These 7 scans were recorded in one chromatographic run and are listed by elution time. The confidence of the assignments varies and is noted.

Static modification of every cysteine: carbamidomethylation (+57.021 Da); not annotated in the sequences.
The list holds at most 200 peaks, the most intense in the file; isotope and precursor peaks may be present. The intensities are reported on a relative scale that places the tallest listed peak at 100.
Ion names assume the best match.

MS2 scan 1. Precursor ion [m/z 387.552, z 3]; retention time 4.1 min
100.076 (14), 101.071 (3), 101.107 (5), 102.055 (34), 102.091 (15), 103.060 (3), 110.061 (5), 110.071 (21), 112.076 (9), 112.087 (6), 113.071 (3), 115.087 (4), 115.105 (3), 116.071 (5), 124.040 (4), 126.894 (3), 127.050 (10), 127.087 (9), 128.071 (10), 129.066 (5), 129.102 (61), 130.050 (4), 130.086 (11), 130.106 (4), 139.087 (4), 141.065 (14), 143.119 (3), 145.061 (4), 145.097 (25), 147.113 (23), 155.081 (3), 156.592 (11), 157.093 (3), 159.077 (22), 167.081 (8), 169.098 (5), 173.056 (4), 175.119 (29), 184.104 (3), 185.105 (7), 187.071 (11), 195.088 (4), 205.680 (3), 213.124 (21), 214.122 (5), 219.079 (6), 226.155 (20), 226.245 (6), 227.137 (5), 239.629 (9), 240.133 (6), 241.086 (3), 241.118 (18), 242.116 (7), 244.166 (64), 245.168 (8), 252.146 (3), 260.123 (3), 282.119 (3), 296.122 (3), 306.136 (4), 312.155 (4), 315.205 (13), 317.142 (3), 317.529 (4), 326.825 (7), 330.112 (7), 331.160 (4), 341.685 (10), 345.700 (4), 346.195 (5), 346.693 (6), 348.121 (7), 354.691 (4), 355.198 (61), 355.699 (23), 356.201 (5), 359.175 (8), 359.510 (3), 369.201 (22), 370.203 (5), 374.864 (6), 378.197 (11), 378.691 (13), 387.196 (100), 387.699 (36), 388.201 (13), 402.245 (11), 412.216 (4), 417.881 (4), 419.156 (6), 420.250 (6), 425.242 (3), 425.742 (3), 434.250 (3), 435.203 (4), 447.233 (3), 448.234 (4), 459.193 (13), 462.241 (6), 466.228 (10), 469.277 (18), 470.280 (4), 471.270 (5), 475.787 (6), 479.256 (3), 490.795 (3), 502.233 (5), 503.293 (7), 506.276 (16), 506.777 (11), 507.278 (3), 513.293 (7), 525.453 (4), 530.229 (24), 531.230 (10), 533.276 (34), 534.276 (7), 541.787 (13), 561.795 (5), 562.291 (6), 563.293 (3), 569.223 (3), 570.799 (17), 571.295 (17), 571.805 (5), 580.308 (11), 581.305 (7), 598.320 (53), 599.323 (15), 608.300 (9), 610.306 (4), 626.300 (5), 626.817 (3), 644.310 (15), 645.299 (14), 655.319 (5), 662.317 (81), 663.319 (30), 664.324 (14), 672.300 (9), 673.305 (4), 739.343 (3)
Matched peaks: -
Suggested sequence: unknown

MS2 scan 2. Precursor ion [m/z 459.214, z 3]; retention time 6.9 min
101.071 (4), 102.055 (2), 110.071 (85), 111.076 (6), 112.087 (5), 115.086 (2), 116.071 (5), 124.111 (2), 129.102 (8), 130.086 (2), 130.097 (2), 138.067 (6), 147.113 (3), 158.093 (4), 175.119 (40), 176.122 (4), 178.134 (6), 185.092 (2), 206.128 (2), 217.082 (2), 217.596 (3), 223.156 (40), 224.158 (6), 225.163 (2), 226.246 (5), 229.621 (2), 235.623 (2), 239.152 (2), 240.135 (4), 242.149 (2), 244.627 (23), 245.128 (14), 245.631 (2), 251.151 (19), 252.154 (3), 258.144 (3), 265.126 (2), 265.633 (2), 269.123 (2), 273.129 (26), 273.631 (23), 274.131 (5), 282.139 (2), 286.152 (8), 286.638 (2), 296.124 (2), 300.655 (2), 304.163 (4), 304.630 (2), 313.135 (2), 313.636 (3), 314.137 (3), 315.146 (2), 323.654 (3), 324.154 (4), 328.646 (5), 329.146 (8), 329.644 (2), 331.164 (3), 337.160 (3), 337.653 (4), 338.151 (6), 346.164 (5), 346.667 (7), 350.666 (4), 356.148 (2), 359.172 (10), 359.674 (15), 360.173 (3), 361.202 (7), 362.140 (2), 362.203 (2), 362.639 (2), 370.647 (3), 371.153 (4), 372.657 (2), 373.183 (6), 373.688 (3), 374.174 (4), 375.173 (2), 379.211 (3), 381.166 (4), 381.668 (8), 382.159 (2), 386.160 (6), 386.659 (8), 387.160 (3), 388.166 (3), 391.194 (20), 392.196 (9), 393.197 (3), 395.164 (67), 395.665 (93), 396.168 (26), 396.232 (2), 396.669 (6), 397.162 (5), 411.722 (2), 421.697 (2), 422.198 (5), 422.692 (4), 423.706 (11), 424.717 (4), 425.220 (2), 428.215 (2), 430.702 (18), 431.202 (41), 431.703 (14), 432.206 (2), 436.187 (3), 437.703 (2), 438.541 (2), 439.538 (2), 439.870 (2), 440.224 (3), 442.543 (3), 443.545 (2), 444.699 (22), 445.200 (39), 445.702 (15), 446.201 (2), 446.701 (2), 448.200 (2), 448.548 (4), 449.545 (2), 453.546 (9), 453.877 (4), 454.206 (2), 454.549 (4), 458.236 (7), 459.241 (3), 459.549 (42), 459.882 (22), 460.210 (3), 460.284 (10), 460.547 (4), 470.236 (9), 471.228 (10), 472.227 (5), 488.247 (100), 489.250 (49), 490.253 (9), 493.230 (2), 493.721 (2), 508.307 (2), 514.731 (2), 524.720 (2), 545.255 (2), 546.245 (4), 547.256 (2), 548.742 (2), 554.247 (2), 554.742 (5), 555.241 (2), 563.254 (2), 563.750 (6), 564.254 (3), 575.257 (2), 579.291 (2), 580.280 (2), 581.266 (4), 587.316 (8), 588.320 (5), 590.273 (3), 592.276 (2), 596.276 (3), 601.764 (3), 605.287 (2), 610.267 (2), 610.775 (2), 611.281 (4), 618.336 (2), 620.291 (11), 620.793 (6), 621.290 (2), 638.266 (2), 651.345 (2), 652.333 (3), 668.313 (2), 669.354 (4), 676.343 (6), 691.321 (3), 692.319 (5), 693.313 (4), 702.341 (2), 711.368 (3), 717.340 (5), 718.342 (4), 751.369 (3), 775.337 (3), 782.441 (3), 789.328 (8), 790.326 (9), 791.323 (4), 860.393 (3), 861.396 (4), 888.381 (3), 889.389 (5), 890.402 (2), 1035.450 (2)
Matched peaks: -
Suggested sequence: unknown

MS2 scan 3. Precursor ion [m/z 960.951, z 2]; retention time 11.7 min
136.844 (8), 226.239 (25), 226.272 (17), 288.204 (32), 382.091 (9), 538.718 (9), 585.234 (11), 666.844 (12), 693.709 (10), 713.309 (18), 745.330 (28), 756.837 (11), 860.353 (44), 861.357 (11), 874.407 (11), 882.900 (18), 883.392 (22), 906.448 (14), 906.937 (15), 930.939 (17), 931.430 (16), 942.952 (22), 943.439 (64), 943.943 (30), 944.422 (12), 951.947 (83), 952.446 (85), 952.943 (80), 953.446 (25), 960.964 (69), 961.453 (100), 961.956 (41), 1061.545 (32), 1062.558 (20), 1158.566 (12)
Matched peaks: -
Suggested sequence: no reliable match

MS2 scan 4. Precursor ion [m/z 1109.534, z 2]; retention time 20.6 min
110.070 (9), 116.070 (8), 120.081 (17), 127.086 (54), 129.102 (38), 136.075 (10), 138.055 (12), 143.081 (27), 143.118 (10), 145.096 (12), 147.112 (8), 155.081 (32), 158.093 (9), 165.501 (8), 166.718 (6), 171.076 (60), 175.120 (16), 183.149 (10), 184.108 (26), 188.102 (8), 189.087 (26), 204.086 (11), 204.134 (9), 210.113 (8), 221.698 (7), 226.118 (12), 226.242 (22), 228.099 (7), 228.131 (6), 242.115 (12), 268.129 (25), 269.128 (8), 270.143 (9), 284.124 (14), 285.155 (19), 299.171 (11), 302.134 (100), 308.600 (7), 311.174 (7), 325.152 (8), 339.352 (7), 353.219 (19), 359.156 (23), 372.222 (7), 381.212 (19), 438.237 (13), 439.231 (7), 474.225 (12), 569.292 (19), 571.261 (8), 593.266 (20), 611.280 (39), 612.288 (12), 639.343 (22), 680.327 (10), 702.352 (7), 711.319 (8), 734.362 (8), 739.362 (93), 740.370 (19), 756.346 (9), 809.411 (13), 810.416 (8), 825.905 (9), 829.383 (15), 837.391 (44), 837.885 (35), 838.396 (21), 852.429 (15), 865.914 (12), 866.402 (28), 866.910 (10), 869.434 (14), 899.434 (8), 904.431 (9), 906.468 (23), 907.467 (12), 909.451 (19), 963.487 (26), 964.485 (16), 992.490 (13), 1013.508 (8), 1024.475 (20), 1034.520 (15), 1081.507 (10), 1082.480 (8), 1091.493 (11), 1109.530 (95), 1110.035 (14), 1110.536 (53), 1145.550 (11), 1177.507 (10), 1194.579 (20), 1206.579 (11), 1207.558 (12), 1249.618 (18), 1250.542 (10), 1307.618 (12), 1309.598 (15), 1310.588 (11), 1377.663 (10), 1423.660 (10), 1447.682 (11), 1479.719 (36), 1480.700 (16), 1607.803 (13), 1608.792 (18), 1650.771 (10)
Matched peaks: -
Suggested sequence: unassigned

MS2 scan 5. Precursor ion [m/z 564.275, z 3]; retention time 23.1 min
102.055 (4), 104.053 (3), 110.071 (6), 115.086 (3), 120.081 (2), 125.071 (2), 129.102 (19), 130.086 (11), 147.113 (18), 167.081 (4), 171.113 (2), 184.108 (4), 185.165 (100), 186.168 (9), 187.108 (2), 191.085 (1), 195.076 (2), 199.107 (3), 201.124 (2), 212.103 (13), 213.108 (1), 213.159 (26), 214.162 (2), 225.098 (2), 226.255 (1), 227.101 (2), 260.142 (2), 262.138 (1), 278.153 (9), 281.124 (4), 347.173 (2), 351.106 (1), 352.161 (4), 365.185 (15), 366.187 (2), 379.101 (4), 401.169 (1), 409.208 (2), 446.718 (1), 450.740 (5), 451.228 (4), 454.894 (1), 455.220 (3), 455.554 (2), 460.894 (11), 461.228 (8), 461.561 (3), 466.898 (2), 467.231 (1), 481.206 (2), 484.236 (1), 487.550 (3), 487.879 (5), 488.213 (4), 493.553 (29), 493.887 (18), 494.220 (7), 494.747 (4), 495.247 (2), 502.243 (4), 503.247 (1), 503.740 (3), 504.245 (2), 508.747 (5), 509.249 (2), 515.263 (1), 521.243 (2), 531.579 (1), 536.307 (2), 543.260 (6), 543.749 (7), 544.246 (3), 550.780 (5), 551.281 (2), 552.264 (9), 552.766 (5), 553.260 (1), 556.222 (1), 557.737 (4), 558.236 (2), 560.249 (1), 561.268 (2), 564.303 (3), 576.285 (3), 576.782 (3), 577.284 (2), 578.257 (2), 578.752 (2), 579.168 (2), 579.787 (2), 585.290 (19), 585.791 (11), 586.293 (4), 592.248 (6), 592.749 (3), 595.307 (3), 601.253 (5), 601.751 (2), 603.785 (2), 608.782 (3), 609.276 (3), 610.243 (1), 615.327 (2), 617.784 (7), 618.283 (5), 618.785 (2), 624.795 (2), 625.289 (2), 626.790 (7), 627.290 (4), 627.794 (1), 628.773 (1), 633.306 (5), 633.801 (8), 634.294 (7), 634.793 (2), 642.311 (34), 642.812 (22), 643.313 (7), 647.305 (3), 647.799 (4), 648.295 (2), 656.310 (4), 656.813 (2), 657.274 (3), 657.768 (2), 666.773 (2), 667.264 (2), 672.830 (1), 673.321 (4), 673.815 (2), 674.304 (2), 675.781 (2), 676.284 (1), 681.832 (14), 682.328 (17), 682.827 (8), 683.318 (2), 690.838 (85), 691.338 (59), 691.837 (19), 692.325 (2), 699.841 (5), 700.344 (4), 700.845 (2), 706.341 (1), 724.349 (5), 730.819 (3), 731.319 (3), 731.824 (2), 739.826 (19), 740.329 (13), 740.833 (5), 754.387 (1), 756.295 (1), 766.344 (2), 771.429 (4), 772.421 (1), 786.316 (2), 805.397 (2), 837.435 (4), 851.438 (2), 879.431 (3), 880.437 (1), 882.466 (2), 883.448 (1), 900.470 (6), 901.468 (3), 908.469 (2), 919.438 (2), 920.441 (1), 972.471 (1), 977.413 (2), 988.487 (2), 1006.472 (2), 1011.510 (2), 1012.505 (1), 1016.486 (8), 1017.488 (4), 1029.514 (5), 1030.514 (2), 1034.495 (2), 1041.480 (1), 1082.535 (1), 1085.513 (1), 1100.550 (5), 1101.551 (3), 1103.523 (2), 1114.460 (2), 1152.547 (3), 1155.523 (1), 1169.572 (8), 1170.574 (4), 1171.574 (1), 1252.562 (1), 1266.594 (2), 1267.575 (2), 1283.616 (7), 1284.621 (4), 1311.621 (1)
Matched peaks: -
Suggested sequence: no confident match

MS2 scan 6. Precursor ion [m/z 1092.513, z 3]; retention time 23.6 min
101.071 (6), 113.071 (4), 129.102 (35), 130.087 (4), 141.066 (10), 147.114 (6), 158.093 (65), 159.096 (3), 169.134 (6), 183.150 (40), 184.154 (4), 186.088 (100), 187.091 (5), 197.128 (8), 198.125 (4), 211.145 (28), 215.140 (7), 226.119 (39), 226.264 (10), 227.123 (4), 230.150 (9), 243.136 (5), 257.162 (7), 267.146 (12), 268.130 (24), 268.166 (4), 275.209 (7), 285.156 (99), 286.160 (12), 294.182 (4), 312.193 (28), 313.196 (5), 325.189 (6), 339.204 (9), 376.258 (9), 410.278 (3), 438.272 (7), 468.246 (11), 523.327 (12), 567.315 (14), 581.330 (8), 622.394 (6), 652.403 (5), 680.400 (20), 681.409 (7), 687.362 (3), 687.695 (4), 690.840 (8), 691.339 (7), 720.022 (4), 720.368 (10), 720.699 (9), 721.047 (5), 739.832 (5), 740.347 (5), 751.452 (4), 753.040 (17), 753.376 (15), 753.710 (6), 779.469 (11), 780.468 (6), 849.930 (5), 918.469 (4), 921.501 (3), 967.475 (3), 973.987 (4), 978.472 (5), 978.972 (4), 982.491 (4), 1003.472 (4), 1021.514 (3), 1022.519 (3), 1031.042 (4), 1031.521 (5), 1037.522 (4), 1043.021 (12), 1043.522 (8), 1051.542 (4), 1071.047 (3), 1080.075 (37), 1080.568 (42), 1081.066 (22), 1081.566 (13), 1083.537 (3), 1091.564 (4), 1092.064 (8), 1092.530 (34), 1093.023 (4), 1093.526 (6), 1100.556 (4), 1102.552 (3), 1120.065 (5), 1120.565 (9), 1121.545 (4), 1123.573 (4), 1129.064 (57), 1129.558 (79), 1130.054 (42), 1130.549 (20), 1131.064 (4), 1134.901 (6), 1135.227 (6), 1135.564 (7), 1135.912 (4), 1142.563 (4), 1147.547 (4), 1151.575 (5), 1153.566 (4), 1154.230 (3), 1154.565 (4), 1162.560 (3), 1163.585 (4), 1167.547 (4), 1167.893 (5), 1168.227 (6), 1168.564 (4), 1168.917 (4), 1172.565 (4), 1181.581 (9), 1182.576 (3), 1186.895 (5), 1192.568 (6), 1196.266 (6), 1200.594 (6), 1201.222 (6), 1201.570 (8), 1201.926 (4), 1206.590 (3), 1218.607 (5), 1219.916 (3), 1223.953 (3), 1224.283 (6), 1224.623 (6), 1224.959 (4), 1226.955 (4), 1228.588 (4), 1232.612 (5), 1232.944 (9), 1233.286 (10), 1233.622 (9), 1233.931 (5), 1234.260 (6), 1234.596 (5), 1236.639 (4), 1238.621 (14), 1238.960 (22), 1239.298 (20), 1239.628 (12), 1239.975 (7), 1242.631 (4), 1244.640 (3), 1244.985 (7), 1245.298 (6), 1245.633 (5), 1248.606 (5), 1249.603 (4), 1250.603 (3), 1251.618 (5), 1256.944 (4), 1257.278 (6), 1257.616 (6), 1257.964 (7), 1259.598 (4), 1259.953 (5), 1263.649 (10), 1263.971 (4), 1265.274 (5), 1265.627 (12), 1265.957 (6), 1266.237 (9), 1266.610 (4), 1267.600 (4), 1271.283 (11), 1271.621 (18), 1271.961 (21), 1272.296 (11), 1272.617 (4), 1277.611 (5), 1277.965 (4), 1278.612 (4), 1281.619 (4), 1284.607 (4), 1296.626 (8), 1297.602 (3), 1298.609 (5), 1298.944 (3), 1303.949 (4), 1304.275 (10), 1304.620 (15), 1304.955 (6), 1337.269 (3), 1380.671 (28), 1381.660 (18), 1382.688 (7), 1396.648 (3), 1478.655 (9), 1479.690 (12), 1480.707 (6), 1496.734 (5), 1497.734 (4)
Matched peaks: -
Suggested sequence: no reliable match

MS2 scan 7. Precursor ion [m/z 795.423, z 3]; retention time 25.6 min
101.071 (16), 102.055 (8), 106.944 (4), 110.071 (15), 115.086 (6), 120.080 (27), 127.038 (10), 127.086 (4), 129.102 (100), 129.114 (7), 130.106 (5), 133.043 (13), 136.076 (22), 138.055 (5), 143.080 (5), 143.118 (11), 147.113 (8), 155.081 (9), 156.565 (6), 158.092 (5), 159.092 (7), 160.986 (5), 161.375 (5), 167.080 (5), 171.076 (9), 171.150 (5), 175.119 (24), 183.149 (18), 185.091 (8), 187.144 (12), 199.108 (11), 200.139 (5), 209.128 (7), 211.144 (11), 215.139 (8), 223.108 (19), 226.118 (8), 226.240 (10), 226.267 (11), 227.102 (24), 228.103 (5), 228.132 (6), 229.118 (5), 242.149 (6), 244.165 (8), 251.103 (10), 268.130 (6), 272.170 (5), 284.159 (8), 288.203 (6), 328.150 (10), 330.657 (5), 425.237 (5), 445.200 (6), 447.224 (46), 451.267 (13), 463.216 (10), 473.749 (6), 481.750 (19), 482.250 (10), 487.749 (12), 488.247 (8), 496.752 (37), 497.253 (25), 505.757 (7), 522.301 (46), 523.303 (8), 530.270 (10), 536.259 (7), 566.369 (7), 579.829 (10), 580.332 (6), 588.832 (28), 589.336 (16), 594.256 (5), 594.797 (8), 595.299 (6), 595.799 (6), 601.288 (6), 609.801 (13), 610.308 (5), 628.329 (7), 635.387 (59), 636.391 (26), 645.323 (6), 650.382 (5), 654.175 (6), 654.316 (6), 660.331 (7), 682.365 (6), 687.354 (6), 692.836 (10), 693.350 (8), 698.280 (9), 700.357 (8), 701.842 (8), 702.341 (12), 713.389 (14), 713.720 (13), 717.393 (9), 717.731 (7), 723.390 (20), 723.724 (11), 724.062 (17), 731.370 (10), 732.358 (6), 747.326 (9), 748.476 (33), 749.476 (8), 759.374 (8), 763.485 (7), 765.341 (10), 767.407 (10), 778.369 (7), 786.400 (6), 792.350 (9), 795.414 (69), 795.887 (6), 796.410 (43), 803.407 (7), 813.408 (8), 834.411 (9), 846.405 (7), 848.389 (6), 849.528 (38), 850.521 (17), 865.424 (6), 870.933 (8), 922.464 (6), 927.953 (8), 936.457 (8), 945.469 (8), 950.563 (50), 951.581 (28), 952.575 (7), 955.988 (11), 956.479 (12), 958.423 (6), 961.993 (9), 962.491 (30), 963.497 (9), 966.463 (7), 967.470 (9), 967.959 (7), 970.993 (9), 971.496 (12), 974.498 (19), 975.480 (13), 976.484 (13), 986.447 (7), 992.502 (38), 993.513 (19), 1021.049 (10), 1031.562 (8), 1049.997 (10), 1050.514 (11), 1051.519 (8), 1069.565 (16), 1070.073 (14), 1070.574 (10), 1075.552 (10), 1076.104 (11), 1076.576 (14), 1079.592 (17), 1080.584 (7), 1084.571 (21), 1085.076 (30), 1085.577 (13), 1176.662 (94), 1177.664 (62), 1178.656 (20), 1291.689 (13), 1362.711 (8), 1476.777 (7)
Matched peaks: -
Suggested sequence: no peptide assigned

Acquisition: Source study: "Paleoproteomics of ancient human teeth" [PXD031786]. Taxon: Homo sapiens. Experimental condition: material: ancient tooth. Proteins were cut into peptides with trypsin. The data come from Orbitrap Exploris 480.